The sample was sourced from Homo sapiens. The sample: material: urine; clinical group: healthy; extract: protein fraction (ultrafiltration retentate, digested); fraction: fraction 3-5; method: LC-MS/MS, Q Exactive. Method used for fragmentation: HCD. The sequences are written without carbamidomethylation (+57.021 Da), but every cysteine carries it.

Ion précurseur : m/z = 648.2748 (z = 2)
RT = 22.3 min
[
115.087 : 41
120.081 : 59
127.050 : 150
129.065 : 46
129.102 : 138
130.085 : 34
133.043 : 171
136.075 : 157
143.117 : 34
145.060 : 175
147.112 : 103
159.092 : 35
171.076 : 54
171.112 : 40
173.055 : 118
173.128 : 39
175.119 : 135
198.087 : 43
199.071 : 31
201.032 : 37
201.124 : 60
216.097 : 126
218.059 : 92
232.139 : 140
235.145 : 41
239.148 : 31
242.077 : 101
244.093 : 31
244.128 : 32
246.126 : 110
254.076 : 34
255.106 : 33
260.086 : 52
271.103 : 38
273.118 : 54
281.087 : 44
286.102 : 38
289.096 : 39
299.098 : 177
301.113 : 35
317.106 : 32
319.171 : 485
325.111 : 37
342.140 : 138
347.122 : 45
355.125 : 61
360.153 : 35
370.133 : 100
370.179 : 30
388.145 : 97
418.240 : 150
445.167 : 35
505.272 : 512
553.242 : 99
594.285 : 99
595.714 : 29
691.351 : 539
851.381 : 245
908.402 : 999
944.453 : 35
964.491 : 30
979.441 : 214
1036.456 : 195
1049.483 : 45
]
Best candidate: GDSGAGCWSVSGR (secure)
PTMs: only the fixed ones | Matched intensity: 73% | Bond coverage: 11 of 12 | Stretches of unproven order: G1-D2
Fragment assignments: 175.119 -> y1+, 232.139 -> y2+, 319.171 -> y3+, 418.240 -> y4+, 505.272 -> y5+, 691.351 -> y6+, 851.381 -> y7+, 908.402 -> y8+, 979.441 -> y9+, 1036.456 -> y10+, 173.055 -> b2+, 260.086 -> b3+, 317.106 -> b4+, 388.145 -> b5+, 445.167 -> b6+, 553.242 -> y11-H2O++, 242.077 -> b3-H2O+, 299.098 -> b4-H2O+, 370.133 -> b5-H2O+, 145.060 -> a2+, 360.153 -> a5+, 129.065 -> internal GA, 198.087 -> internal SGA-H2O, 216.097 -> internal SGA, 218.059 -> internal GC, 244.128 -> internal VSG, 273.118 -> internal SGAG, 289.096 -> internal AGC, 133.043 -> immonium C(cam), 159.092 -> immonium W